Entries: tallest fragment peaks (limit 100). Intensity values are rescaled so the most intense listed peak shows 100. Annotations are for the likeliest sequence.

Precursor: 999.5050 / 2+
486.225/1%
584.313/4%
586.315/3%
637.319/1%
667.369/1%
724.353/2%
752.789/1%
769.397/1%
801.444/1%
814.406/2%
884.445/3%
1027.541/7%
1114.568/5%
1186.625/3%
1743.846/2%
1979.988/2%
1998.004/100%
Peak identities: y6+ 586.315 | b8-H2O+ 637.319 | b9-H2O+ 724.353 | y8+ 801.444 | y18++ 814.406 | b11+ 884.445 | y10+ 1027.541 | y11+ 1114.568 | precursor+ 1998.004
ID: AALDGGVASAASPESKPSPGTK - fairly high
Modifications: none
Theoretical neutral mass: 1997.0065 Da
Precursor mass error: -5.6 ppm
Intensity explained: 89%
Order not shown by the fragments: A1-D4, G5-A11, P13-E14, S15-K16, P17-K22

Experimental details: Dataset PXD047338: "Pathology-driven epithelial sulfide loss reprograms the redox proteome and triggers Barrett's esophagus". Biological source: Homo sapiens. Sample details: material: esophageal biopsy. The proteins underwent trypsin digestion. For these measurements the instrument was timsTOF Pro 2.